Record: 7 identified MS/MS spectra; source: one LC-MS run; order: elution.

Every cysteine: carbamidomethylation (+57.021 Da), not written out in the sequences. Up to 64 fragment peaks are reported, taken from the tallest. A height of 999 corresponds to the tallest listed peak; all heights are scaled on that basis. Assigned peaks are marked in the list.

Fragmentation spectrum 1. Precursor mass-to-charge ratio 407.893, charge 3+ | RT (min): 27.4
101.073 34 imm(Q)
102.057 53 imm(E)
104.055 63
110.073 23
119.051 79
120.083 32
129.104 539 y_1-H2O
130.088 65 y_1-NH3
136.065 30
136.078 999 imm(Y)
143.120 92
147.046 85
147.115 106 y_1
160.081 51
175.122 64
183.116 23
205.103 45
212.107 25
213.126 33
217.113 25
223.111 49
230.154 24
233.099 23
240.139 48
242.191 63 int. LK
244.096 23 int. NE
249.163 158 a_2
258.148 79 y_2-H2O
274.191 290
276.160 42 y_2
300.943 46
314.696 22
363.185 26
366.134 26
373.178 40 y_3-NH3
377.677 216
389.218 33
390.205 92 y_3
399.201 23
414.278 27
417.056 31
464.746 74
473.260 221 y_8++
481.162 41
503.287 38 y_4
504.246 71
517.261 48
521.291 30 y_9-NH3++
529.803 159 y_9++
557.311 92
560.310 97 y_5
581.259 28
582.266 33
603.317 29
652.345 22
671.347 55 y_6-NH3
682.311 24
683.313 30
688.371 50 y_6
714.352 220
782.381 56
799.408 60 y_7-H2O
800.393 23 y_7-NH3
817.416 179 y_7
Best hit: YLKEQGLNEK - near certain
Modifications: none
Chemical formula: C54H88N14O18
Bond coverage: 9 of 9
Neutral mass: 1220.657 Da

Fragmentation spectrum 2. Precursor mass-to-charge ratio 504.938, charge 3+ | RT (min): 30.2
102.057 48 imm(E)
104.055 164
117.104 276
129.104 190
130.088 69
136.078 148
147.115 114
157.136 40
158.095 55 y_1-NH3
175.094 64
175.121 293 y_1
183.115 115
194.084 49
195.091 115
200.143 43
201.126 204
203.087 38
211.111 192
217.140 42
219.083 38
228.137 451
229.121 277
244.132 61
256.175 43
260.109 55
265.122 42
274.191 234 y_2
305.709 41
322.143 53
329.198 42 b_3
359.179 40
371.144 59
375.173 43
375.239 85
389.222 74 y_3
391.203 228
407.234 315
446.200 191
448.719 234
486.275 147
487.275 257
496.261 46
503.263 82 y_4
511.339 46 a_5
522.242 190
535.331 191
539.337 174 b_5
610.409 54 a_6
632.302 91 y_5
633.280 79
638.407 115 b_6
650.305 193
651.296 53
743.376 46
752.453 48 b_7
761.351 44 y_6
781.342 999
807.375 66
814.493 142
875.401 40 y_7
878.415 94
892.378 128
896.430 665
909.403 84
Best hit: ATRPLVNEENDVR - very likely
Modifications: none
Chemical formula: C62H105N21O23
Bond coverage: 9 of 12
Neutral mass: 1511.792 Da

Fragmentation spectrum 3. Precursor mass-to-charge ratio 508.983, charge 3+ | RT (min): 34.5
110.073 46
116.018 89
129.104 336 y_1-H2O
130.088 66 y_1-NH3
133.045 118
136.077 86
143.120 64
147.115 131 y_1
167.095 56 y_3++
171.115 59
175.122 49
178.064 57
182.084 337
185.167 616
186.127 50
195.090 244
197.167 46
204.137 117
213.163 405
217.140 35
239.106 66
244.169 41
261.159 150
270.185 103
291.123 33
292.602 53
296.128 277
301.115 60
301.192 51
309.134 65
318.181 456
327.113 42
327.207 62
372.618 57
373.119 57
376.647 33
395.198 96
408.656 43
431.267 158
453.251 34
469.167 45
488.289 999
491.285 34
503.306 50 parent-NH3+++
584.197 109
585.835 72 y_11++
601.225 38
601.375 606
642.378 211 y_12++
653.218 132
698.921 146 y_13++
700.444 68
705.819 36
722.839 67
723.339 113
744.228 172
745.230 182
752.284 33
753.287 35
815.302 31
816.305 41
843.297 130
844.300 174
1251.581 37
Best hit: KLILTRPAVEAGEK - very likely
Modifications: none
Chemical formula: C68H121N19O20
Bond coverage: 5 of 13
Neutral mass: 1523.927 Da

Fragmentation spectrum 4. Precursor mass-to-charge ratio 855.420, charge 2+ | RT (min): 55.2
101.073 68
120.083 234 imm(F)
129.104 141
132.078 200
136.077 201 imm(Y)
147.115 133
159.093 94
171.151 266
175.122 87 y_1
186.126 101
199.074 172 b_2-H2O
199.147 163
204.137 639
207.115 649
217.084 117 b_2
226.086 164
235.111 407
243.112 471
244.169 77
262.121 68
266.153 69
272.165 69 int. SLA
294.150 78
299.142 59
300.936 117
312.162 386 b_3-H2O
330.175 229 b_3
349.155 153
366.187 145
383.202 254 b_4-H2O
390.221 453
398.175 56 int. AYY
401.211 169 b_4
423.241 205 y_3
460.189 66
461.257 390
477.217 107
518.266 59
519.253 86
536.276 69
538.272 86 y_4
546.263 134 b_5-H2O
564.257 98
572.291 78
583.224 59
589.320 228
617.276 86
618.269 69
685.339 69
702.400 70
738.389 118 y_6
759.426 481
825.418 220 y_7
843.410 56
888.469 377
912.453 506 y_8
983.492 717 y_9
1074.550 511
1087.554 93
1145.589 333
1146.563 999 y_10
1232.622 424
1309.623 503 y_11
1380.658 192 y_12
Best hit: ESLAYYASSSLDTFR - near certain
Modifications: none
Chemical formula: C76H112N18O27
Bond coverage: 11 of 14
Neutral mass: 1708.825 Da
Likely also present: SFNQSAWEGLQAWGK (2+, m/z 854.92): 147.115 -> y_1, 204.137 -> y_2, 235.111 -> b_2, 349.155 -> b_3, 390.221 -> y_3, 461.257 -> y_4, 477.217 -> b_4, 589.320 -> y_5, 702.400 -> y_6, 759.426 -> y_7, 888.469 -> y_8, 1074.550 -> y_9, 1145.589 -> y_10, 1232.622 -> y_11

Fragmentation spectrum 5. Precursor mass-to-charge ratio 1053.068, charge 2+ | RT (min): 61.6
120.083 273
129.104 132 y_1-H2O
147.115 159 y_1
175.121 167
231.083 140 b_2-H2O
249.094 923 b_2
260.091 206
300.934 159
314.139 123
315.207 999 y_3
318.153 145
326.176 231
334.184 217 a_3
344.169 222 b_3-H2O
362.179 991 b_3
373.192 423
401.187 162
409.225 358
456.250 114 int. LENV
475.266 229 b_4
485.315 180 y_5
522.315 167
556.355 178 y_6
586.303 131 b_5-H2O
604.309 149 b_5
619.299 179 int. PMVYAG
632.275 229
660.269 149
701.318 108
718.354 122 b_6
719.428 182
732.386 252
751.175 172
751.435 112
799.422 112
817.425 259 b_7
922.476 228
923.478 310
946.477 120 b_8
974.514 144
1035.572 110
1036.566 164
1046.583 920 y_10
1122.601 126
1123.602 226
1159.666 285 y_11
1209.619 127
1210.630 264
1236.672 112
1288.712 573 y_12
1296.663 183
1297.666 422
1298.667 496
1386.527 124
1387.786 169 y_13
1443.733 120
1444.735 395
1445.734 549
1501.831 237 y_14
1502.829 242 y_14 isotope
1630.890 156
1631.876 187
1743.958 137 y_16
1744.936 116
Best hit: M(+15.99)TILENVELPMVYAGIPAK - near certain
Modifications: oxidation on M1
Chemical formula: C95H157N21O28S2
Bond coverage: 12 of 18
Neutral mass: 2104.121 Da

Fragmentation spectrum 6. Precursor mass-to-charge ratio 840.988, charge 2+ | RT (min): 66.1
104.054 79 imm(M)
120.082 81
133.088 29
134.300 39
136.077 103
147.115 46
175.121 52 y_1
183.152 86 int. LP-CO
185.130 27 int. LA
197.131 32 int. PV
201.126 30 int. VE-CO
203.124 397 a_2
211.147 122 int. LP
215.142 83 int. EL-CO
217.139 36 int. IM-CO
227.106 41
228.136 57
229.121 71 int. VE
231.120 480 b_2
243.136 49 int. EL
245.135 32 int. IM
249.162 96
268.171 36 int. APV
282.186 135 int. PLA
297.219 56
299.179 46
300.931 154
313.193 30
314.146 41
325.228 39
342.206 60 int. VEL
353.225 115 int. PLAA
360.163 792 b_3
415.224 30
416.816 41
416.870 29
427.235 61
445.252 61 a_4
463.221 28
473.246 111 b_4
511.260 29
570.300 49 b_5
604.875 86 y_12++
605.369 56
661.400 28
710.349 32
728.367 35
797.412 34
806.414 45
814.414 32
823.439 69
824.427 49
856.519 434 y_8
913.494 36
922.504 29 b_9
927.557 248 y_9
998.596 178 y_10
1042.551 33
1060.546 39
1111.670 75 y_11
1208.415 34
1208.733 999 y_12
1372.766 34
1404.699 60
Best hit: MVELPLAAPVIMAGIR - near certain
Modifications: none
Chemical formula: C76H133N19O19S2
Bond coverage: 9 of 15
Neutral mass: 1679.961 Da

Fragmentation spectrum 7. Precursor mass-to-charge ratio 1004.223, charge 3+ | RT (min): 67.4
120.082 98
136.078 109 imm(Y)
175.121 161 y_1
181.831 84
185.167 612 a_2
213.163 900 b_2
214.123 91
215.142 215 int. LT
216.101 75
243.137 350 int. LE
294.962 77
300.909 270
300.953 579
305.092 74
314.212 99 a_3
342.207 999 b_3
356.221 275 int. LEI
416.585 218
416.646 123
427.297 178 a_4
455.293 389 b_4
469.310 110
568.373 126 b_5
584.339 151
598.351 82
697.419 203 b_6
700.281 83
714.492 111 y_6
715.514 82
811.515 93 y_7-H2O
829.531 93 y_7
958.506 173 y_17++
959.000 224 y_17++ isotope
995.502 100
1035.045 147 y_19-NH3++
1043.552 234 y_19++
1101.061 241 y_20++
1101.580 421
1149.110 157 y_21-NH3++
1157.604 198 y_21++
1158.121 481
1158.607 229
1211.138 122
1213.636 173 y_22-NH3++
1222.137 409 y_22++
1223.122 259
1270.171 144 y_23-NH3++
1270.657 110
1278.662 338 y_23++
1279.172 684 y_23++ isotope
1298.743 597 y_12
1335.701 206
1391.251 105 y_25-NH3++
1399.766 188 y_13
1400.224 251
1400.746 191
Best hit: VLEILELDGLSYEHTPSGIDDLTVILR - near certain
Modifications: none
Chemical formula: C135H220N32O45
Bond coverage: 13 of 26
Neutral mass: 3009.647 Da

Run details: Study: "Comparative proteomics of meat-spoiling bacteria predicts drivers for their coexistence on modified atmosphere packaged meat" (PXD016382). The sample: material: bacterial cells; medium: meat simulation medium; time: exponential growth phase. Cleavage enzyme: trypsin. Fragmentation was carried out by HCD, with Q Exactive HF-X as the instrument.